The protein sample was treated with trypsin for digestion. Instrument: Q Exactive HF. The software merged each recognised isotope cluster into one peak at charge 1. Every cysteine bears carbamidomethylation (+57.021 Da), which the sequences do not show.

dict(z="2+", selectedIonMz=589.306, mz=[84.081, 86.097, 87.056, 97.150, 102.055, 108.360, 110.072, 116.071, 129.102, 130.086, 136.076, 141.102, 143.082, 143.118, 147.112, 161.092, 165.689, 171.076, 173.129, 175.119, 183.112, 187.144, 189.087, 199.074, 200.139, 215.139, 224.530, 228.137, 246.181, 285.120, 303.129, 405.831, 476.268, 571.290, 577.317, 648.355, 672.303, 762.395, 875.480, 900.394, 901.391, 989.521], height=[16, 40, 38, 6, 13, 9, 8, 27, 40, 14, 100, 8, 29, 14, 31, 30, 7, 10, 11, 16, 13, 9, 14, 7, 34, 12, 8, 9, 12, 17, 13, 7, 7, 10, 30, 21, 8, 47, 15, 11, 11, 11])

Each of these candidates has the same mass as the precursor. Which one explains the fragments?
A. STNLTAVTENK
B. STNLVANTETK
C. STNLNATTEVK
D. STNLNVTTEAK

The answer is STNLNATTEVK, option C.

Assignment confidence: secure
Interpreted peaks: imm(K-NH3) 84.08, imm(L/I) 86.10, imm(N) 87.06, imm(E) 102.06, y1-H2O+ 129.10, y1-NH3+ 130.09, y1+ 147.11, a2+ 161.09, b2-H2O+ 171.08, b2+ 189.09, y2+ 246.18, b3-H2O+ 285.12, b3+ 303.13, y4+ 476.27, y5+ 577.32, y6+ 648.36, y7+ 762.40, y8+ 875.48, y9+ 989.52